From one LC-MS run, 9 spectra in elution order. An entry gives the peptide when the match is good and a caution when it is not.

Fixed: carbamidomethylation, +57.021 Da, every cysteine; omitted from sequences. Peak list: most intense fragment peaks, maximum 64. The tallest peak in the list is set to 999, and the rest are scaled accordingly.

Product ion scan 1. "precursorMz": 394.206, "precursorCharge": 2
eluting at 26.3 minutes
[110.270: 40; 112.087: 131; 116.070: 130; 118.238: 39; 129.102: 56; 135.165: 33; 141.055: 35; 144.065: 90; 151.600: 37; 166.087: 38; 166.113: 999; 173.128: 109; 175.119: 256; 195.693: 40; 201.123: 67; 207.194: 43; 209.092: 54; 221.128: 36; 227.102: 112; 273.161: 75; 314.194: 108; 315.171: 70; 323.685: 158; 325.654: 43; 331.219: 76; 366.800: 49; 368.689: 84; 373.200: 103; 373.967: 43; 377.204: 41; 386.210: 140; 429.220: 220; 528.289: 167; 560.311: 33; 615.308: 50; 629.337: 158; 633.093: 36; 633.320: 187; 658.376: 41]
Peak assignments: -
Top candidate: no reliable match

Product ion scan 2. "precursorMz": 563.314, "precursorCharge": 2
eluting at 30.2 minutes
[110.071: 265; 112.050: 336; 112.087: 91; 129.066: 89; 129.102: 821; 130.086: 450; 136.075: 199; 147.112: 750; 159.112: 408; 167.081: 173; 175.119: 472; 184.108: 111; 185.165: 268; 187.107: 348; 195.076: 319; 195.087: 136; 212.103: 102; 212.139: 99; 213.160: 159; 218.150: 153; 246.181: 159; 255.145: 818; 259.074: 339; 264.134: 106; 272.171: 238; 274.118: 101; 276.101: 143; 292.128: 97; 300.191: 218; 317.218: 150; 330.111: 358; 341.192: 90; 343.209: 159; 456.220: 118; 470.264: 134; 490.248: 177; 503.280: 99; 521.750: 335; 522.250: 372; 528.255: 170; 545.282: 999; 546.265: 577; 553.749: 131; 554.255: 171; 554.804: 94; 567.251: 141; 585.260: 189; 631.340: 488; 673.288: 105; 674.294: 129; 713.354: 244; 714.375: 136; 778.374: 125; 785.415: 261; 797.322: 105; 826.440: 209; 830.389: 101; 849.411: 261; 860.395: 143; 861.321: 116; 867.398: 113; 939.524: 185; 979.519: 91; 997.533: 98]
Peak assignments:
147.112 y1
341.192 y3
456.220 y4
585.260 y5
713.354 y6
826.440 y7
939.524 y8
470.264 y8++
187.107 b2
300.191 b3
979.519 b9
129.102 y1-H2O
130.086 y1-NH3
567.251 y5-H2O
159.112 a2
554.804 p-NH3++
110.071 immonium H
Top candidate: SVLLKEDGHK (90%)
Intensity explained: 31%
Likely also present: QM(+15.99)AM(+15.99)GAADAVK (2+, m/z 562.76): y2 246.181, b2 276.101, y3 317.218, y5 503.280, y7 631.340, y8 778.374, y9 849.411

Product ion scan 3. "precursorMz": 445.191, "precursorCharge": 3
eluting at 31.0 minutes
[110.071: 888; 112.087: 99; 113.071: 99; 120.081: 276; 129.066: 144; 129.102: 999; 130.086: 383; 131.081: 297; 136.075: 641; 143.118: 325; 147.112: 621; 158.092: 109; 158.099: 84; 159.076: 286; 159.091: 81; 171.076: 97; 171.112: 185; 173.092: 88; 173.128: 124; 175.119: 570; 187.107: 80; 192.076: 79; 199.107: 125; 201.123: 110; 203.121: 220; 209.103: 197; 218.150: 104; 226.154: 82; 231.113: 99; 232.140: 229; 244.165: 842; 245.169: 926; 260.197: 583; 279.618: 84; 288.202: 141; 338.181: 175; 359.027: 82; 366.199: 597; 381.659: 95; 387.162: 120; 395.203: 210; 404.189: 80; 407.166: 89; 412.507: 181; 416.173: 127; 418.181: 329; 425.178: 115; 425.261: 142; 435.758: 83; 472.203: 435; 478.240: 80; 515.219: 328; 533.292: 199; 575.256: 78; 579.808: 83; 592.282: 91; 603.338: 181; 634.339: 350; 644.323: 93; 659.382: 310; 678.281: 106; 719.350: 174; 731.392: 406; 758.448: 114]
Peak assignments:
175.119 y1
232.140 y2
395.203 y3
387.162 b3
515.219 b4
678.281 b5
158.092 y1-NH3
478.240 y4-CH4SO
592.282 y5-CH4SO
112.087 immonium R-NH3
136.075 immonium Y
Top candidate: DRDQYNM(+15.99)YGR (90%)
Intensity explained: 16%

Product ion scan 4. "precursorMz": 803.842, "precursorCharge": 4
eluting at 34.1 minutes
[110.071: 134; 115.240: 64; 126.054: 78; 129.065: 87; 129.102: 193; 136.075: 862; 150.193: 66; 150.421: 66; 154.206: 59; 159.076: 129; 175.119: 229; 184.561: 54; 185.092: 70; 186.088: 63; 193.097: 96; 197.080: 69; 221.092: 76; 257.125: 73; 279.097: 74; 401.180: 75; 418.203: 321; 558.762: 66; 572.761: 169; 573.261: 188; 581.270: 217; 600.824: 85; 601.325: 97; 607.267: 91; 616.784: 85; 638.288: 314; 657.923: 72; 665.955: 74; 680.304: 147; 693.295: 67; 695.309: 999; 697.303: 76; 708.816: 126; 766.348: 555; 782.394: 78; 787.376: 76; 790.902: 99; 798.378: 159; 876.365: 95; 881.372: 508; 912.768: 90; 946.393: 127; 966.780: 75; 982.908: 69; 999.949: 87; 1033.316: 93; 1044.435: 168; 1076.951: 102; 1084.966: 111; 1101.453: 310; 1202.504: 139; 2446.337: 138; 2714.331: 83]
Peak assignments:
175.119 y1
418.203 y4
581.270 y5
638.288 y6
695.309 y7
766.348 y8
881.372 y9
1044.435 y10
1101.453 y11
1202.504 y12
572.761 b11++
680.304 b13++
708.816 b14++
876.365 b17++
1084.966 b22++
401.180 y4-NH3
607.267 b12-H2O++
946.393 b19-H2O++
129.065 int(AG)
159.076 int(GT)
186.088 int(GQ)
193.097 int(GY-CO)
221.092 int(GY)
279.097 int(YD)
110.071 immonium H
136.075 immonium Y
573.261 b11++ 13C
Top candidate: LPGHHDQSSGQSQGMGM(+15.99)GTTTGYDAGGYGGER (55%) or LPGHHDQSSGQSQGM(+15.99)GMGTTTGYDAGGYGGER (35%)
The doubt is over which residue is modified.

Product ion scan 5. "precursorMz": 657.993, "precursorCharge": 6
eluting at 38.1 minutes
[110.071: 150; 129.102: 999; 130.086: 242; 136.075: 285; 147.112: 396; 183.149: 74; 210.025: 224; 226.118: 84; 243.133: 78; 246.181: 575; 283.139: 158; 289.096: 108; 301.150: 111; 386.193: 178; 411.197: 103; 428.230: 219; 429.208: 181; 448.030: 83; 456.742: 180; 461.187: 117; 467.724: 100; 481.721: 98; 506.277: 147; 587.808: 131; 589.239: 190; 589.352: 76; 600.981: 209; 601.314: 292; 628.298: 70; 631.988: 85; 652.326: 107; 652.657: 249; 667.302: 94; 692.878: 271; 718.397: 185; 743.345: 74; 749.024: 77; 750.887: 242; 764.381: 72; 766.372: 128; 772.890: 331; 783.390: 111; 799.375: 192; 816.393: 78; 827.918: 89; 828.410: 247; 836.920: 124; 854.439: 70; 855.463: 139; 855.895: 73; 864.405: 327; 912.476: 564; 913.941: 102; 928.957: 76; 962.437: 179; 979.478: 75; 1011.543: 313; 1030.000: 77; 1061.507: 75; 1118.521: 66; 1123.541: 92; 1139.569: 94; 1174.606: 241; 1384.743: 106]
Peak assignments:
928.957 y15++
979.478 y16++
1030.000 y17++
749.024 y19+++
816.393 y21+++
783.390 b10
854.439 b11
110.071 immonium H
Top candidate: TPAGVAAGTGAAATTAAGVTTGETTTEQQHHESLGEHLRR (60%) or anything else (40%)
Likely also present: GDKQCPLYVGHETLEVK (3+, m/z 658.33): y1 147.112, y2 246.181, b3 301.150, b4 429.208, b5 589.239, y5 589.352, y6 718.397, b7 799.375, y8 912.476, b8 962.437, y9 1011.543, b9 1061.507, b10 1118.521, y10 1174.606, y12 1384.743

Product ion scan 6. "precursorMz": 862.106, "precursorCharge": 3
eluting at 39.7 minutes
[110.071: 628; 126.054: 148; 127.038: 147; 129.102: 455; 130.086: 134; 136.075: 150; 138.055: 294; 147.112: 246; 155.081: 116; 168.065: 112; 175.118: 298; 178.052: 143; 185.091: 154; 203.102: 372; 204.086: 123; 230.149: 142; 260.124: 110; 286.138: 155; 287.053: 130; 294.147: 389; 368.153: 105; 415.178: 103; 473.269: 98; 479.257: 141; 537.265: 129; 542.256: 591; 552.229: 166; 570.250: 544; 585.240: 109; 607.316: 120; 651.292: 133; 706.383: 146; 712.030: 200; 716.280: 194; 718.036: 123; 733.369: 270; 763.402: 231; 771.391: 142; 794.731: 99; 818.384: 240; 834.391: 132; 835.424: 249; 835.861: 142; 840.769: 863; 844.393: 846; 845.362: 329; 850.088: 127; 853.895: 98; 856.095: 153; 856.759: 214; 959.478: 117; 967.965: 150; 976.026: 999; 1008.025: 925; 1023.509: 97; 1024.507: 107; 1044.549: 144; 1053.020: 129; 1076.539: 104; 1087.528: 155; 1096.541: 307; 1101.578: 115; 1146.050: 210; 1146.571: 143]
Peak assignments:
147.112 y1
294.147 y2
537.265 y5
1008.025 y19++
1076.539 y20++
794.731 y22+++
203.102 b2
570.250 b5
1023.509 b10
834.391 b15++
967.965 b18++
1024.507 b19++
1053.020 b20++
1096.541 b21++
129.102 y1-H2O
130.086 y1-NH3
230.149 y2-CH4SO
473.269 y5-CH4SO
976.026 y19-CH4SO++
1044.549 y20-CH4SO++
185.091 b2-H2O
286.138 b3-H2O
415.178 b4-H2O
1087.528 b21-H2O++
542.256 a5
840.769 p-CH4SO+++
856.095 p-H2O+++
368.153 int(TEH)
110.071 immonium H
Top candidate: TTTEHPSAVVEETERPGIIGSVM(+15.99)K (90%)
Intensity explained: 57%

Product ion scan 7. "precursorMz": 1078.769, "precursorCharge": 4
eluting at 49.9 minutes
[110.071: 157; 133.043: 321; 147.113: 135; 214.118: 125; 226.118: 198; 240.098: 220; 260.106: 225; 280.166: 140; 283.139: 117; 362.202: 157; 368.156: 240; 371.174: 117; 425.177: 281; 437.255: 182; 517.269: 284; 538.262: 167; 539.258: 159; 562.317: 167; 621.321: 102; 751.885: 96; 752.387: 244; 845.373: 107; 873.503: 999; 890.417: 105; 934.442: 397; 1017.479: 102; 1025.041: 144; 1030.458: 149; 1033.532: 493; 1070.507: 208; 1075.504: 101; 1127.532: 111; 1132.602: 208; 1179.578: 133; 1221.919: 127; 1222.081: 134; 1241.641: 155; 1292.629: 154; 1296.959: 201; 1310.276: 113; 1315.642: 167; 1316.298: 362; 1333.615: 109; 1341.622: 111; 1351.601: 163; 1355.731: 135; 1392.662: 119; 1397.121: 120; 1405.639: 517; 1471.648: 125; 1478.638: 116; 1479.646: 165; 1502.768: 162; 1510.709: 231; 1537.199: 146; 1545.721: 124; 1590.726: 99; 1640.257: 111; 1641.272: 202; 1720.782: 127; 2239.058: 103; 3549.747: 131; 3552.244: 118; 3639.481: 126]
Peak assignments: -
Top candidate: no confident match

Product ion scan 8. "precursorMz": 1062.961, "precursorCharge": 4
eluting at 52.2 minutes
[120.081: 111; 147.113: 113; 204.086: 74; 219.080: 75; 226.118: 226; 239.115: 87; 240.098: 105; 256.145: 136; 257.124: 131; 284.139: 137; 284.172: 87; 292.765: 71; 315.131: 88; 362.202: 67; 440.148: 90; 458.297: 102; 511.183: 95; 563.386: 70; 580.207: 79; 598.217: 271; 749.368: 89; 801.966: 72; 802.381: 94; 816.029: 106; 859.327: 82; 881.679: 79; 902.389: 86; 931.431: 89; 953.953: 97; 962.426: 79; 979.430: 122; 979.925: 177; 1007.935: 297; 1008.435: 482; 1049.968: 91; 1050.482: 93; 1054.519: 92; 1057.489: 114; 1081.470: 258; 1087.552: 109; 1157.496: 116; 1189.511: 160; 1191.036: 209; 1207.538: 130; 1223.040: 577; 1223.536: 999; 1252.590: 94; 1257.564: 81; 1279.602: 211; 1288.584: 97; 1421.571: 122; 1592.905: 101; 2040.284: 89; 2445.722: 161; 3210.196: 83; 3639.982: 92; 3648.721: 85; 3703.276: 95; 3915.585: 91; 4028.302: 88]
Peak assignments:
147.113 y1
284.172 y2
802.381 y7
931.431 y8
1189.511 y10
1288.584 y11
902.389 y15++
979.430 y17++
1007.935 y18++
1081.470 y19++
1223.040 y21++
440.148 b3
511.183 b4
598.217 b5
1191.036 y21-CH4SO++
580.207 b5-H2O
315.131 int(QGE)
120.081 immonium F
979.925 y17++ 13C
1008.435 y18++ 13C
1223.536 y21++ 13C
Top candidate: YEM(+15.99)ASPYTFQGEQQQPWFGPGQEEEVEEEM(+15.99)SGQVHK (90%)
Intensity explained: 53%

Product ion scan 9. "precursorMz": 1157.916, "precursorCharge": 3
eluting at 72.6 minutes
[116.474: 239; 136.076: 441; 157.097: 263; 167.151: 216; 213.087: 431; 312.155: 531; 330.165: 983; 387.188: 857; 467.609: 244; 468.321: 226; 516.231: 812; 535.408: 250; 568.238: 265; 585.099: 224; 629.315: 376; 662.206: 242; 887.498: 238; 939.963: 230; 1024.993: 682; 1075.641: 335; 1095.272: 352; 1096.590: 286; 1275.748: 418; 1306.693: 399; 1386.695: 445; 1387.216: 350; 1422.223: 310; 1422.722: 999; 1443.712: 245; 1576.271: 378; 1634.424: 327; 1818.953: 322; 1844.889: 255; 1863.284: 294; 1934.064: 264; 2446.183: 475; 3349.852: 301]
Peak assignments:
1075.641 y10
1275.748 y12
1818.953 y17
1096.590 y20++
1306.693 y24++
1386.695 y25++
1422.223 y26++
330.165 b3
387.188 b4
516.231 b5
629.315 b6
213.087 b2-H2O
312.155 b3-H2O
157.097 int(VG)
136.076 immonium Y
1422.722 y26++ 13C
Top candidate: (+42.01)-STVGELACSYAVM(+15.99)ILEDEGISITSDKIATLVK (90%)
Intensity explained: 57%

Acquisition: Sample details: organism: Brassica napus; material: rapeseed protein isolate; extract: alkaline extraction, acid precipitation, soluble at pH 7.2, ultrafiltration 3 kDa. The digest was prepared with trypsin. Spectra were recorded on Orbitrap Exploris 480 using HCD fragmentation.